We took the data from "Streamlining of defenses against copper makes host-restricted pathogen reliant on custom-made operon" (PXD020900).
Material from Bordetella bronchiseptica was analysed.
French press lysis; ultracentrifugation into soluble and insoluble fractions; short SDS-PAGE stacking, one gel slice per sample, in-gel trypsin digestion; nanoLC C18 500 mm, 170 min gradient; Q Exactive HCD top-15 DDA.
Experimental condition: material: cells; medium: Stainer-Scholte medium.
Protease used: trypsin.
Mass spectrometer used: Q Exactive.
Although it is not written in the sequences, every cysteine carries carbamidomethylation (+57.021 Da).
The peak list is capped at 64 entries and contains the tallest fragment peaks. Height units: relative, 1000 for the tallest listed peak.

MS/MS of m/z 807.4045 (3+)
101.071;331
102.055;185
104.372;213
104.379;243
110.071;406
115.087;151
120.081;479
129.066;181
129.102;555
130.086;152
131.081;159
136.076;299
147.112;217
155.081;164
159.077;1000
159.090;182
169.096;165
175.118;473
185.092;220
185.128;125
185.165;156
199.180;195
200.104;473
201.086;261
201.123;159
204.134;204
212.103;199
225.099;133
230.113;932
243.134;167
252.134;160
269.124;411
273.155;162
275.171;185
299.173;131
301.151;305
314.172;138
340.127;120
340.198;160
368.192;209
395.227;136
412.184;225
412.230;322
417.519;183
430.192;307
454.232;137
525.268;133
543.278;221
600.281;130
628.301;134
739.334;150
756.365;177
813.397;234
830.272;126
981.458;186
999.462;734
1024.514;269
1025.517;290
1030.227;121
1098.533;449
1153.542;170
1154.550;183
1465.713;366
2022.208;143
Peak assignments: y1 at 147.112, y2 at 204.134, y3 at 275.171, y4 at 412.230, y6 at 628.301, y7 at 756.365, y9 at 999.462, y10 at 1098.533, y14 at 1465.713, b2 at 159.077, b3 at 230.113, b4 at 301.151, b5 at 430.192, b6 at 543.278, y1-H2O at 129.102, y1-NH3 at 130.086, y7-NH3 at 739.334, y9-H2O at 981.458, b3-H2O at 212.103, b5-H2O at 412.184, b6-H2O at 525.268, a2 at 131.081, a4 at 273.155, GA internal at 129.066, PG internal at 155.081, AQ internal at 200.104, AE internal at 201.086, EL internal at 243.134, NPG internal at 269.124, VAQ internal at 299.173, AEL internal at 314.172, PGNV internal at 368.192, Q immonium at 101.071, E immonium at 102.055, H immonium at 110.071, W immonium at 159.090
Best hit: TGAAELVAQNPGNVVGWQTDHAGK (very high, 99%)
Modified residues: none
Elemental formula: C104H162N32O35
Explained intensity: 66%
Bond coverage: 14 of 23
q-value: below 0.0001
Protein match: Peptidase, S9A/B/C family, catalytic domain protein (L490_2918, A0ABR4RBN1)
Residues: 174-197
Protein's organism: Bordetella bronchiseptica